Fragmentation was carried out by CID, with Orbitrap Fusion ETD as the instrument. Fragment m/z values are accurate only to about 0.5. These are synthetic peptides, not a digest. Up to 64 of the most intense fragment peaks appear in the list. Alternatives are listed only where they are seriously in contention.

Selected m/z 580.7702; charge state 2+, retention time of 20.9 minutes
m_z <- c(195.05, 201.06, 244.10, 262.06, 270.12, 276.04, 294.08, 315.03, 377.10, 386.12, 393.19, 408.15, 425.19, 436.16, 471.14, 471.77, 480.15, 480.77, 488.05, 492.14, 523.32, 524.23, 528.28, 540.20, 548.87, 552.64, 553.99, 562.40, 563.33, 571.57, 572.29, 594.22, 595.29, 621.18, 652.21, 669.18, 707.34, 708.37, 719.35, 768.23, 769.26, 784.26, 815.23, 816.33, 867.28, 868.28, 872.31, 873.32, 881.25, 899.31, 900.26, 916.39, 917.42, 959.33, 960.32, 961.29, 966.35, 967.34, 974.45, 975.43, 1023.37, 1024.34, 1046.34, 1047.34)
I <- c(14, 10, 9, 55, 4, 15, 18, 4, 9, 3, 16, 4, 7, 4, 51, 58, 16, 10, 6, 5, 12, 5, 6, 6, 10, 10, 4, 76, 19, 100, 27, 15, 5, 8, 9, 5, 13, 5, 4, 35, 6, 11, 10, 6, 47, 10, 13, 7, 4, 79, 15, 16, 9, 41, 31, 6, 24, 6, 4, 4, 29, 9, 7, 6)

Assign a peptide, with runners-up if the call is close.
HGVVFEDDSR, probability 99%

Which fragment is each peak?
mz,ion
262.06,y2
377.10,y3
492.14,y4
621.18,y5
768.23,y6
867.28,y7
966.35,y8
1023.37,y9
195.05,b2
294.08,b3
393.19,b4
540.20,b5
669.18,b6
784.26,b7
899.31,b8
244.10,y2-H2O
276.04,b3-H2O
881.25,b8-H2O
571.57,precursor-H2O^2
769.26,y6+i
868.28,y7+i
900.26,b8+i
967.34,y8+i
1024.34,y9+i

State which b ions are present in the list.
b2, b3, b4, b5, b6, b7 and b8.

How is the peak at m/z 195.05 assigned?
The ion b2 gives the peak at m/z 195.05; it corresponds to the first 2 residues (HG), charge 1+.

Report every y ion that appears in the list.
y2, y3, y4, y5, y6, y7, y8 and y9.